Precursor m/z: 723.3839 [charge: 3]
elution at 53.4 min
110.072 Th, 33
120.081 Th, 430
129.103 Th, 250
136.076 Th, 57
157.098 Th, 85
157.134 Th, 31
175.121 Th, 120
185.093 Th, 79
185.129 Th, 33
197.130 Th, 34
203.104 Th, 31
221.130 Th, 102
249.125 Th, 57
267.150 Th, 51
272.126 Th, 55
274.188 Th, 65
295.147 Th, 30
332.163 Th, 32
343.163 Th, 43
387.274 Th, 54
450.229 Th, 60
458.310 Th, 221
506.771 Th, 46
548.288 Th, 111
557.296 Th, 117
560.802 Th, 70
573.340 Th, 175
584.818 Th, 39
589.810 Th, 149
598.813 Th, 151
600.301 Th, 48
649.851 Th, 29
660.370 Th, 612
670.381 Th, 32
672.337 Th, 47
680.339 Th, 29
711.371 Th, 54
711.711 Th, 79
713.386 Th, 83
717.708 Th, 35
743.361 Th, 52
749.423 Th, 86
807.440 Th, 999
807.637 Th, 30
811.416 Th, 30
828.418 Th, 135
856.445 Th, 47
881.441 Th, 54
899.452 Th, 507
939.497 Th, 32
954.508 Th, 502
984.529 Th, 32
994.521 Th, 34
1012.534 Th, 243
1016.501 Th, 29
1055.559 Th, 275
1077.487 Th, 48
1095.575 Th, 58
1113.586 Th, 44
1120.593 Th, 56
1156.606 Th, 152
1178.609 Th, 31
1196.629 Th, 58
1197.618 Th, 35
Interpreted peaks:
y1	175.121
y2	274.188
y3	387.274
y4	458.310
y5	573.340
y6	660.370
y7	807.440
y8	954.508
y9	1055.559
y10	1156.606
b2	157.098
b3	272.126
b4	343.163
b6	600.301
b7	713.386
b8	828.418
b9	899.452
b9²⁺	450.229
b10	1012.534
b10²⁺	506.771
b11	1113.586
b11²⁺	557.296
b9-H2O	881.441
b10-H2O	994.521
b11-H2O	1095.575
b11-H2O²⁺	548.288
b12-H2O	1196.629
b12-H2O²⁺	598.813
a2	129.103
parent-NH3³⁺	717.708
int. AL-CO	157.134
int. TT-H2O	185.093
int. AL	185.129
int. TT	203.104
int. TF-CO	221.130
int. TF	249.125
int. FF-CO	267.150
int. FF	295.147
immonium F	120.081
Best hit: GVDAKELDALTTFFSDALVR
ID confidence: confident, 99%
Modifications: none
Molecular formula: C97H154N24O32
Calculated monoisotopic mass: 2167.1161 Da
Precursor error: +6.3 ppm
Backbone bonds with an ion: 17 of 19
Protein match: Lipoprotein, putative (DVU_3249, Q726B6)
Protein positions: 83-102
Species: Nitratidesulfovibrio vulgaris

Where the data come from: Organisms in this study: Nitratidesulfovibrio vulgaris str. Hildenborough and Methanococcus maripaludis S2. The sample: material: whole cells; medium: CCMA medium, anaerobic, 37 °C; time: stationary phase. Digestion enzyme: trypsin. Note that the data were acquired on Orbitrap Exploris 480 with HCD fragmentation.